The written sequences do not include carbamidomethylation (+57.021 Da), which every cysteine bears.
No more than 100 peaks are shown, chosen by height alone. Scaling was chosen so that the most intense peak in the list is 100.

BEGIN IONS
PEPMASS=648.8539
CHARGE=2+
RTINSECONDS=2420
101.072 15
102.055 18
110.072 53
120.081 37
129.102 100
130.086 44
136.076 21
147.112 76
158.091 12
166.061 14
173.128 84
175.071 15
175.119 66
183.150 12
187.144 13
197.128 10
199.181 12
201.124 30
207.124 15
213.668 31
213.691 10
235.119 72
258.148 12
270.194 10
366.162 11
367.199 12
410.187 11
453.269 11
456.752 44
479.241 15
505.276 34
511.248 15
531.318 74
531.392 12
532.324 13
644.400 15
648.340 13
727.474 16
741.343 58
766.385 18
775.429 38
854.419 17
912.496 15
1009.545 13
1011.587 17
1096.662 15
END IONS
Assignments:
mz,ion
147.112,y1
531.318,y5
644.400,y6
775.429,y7
912.496,y8
456.752,y8²⁺
1009.545,y9
505.276,y9²⁺
175.071,b2
766.385,b7
129.102,y1-H2O
130.086,y1-NH3
367.199,b4-H2O
479.241,internal-LPHM
110.072,imm. H
532.324,y5 13C
Peptide call: SSLPHMLPSTVK (confidence 99%)
Modified residues: none
Theoretical neutral mass: 1295.6908 Da
Explained intensity: 46%
Bond coverage: 7 of 11
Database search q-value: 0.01

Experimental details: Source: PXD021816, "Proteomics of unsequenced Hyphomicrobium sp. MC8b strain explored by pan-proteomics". The sample comes from Hyphomicrobium sp. MC8b. The sample: strain: MC8b; material: cells; medium: mineral minimal medium; time: exponential phase; genome: PRJEB40967. The digest was prepared with trypsin. MS used: Q Exactive HF.